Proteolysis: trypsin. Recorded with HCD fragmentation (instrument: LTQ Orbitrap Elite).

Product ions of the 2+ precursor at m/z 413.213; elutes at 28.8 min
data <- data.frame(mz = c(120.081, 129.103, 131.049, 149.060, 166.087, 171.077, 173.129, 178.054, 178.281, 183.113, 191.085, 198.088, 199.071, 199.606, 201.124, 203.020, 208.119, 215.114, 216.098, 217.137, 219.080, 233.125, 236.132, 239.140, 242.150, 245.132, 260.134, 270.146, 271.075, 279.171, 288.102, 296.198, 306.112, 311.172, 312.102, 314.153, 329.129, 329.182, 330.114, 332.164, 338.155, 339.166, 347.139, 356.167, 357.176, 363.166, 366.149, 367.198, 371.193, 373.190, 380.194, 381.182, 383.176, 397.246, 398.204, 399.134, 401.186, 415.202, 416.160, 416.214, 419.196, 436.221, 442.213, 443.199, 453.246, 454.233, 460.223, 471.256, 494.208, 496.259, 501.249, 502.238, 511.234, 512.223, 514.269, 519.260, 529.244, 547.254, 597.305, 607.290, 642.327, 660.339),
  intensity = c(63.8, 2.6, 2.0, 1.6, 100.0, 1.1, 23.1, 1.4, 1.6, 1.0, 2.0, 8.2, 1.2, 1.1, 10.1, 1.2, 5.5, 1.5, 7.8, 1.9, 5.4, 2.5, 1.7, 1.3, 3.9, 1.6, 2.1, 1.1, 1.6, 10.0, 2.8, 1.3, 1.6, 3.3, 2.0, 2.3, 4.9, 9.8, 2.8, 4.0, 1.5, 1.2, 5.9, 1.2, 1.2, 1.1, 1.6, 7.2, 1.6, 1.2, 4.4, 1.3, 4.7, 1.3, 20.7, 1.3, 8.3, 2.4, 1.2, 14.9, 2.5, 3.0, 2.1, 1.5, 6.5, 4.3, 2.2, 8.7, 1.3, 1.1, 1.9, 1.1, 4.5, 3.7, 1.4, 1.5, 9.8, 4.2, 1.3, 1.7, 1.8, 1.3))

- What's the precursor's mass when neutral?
  824.411 Da [(m/z − 1.00728) × 2].

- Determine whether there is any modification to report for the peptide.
  No modification to report.

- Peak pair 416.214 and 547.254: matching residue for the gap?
  Peak-to-peak difference 131.040; matches methionine (M), residue mass 131.040.

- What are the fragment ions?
  120.081 immonium F | 166.087 y1 | 173.129 a2 | 183.113 b2-18 | 191.085 internal SM-28 | 198.088 internal QS-18 | 201.124 b2 | 216.098 internal QS | 217.137 internal ML-28 | 219.080 internal SM | 242.150 internal LQ | 245.132 internal ML | 279.171 y2 | 311.172 b3-18 | 314.153 internal SML-18 | 329.129 internal QSM-18 | 329.182 b3 | 332.164 internal SML | 347.139 internal QSM | 398.204 b4-18 | 416.214 b4 | 460.223 internal LQSM | 519.260 a5 | 529.244 b5-18 | 547.254 b5 | 607.290 y5-18 | 642.327 b6-18 | 660.339 b6

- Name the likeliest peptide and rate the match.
  1. SLQSMLF (0.98)

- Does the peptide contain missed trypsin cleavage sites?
  Missed sites: 0.